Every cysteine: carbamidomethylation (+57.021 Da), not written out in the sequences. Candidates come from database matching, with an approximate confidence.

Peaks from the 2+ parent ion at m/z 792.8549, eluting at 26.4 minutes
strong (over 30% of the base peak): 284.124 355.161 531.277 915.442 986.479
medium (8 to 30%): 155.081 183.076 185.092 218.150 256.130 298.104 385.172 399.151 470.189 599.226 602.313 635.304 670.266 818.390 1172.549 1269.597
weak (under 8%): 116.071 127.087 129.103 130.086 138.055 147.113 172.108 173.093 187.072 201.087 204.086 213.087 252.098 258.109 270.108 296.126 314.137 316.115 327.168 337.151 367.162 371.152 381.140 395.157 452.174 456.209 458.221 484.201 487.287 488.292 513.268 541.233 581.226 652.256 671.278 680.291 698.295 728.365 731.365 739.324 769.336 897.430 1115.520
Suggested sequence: EADPGEAPSEAPSEAK
How sure: 99%
Mods: none; Chemical formula: C65H101N17O29; Precursor error: +0.1 ppm; Share of listed intensity explained: 88%; Backbone bonds with an ion: 12 of 15; Species: Oryctolagus cuniculus
Ions assigned: int PG-CO 127.087, y(1)-H2O 129.103, y(1)-NH3 130.086, y(1) 147.113, int PG 155.081, a(2) 173.093, b(2)-H2O 183.076, int PS 185.092, int AD 187.072, b(2) 201.087, int DP 213.087, y(2) 218.150, int APS 256.130, int GEA 258.109, int DPG 270.108, int ADP 284.124, int PSE-H2O 296.126, b(3)-H2O 298.104, int PSE 314.137, b(3) 316.115, int PGEA 355.161, int EAPS 385.172, b(4)-H2O 395.157, int DPGE 399.151, b(5)-H2O 452.174, y(9)^2+ 458.221, b(5) 470.189, y(5)-H2O 513.268, y(5) 531.277, b(6)-H2O 581.226, b(6) 599.226, y(6) 602.313, y(13)^2+ 635.304, b(7)-H2O 652.256, b(7) 670.266, y(7) 731.365, y(8) 818.390, y(9)-H2O 897.430, y(9) 915.442, y(10) 986.479, y(11) 1115.520, y(12) 1172.549, y(13) 1269.597

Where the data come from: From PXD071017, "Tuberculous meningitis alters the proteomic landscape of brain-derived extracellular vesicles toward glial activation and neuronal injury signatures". Organism: Oryctolagus cuniculus. Experimental condition: material: brain-derived extracellular vesicles. The digesting enzyme was trypsin. What were the spectra measured on? Orbitrap Exploris 240.